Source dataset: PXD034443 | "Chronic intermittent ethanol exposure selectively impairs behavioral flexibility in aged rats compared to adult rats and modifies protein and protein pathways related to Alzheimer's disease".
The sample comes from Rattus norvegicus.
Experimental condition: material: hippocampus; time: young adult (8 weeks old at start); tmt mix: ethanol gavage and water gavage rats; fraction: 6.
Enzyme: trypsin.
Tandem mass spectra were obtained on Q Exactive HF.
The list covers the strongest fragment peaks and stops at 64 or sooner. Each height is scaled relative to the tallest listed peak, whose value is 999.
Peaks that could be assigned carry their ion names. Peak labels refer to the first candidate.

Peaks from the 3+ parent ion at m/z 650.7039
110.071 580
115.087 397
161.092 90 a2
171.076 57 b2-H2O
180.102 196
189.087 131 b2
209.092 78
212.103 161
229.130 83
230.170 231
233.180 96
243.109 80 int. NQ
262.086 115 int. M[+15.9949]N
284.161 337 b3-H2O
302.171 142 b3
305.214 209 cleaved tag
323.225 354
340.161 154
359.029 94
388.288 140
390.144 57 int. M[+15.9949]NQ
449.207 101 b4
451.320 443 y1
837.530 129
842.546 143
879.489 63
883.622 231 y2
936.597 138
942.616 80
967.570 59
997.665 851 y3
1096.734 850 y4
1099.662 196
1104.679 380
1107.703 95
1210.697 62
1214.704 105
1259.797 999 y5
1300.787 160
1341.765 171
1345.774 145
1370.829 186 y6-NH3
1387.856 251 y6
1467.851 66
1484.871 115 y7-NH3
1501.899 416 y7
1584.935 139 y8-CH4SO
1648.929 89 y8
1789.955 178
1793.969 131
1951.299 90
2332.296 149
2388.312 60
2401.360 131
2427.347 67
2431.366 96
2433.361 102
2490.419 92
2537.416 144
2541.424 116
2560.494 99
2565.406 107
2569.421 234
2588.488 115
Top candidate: TSLM[+15.9949]NQYVNK[+304.2071]K[+304.2071] (near certain)
Mods: oxidation on M4, a TMTpro tag on K10 and a TMTpro tag on K11 | Calculated monoisotopic mass: 1949.0901 Da | Precursor error: -0.1 ppm | Explained intensity: 48% | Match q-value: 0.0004 | Residues the ladder does not order: T1-S2